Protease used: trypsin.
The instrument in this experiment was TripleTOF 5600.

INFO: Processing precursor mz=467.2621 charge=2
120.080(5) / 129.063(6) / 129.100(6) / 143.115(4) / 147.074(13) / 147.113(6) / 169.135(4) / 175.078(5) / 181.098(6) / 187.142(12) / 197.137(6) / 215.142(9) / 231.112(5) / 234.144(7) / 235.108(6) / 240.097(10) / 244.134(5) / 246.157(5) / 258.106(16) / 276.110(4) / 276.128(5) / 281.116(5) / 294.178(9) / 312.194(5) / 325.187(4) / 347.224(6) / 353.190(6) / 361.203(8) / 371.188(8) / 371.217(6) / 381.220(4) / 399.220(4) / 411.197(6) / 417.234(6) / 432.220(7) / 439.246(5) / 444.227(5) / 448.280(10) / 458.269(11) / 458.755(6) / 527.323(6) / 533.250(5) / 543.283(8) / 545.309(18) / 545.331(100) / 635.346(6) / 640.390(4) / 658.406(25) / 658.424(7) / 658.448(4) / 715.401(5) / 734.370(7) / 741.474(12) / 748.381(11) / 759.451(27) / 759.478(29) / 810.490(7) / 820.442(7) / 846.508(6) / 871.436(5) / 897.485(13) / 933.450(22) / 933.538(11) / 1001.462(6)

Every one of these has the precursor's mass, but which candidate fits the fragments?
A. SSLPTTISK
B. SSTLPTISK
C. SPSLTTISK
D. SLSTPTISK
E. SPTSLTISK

Answer: B (SSTLPTISK). Matches (b and y ions) = 6 for A, 8 for B, 5 for C, 6 for D and 5 for E.

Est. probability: 90%
Fragment annotation: 545.331 y5 | 759.451 y7 | 658.406 y6 | 258.106 b3-H2O | 147.074 a2 | 458.269 p-H2O^2+ | 448.280 y4 | 294.178 int TLP-H2O | 371.188 b4-H2O | 234.144 y2 | 147.113 y1 | 347.224 y3 | 458.755 p-NH3^2+ | 846.508 y8 | 527.323 y5-H2O | 312.194 int TLP | 640.390 y6-H2O | 399.220 int STLP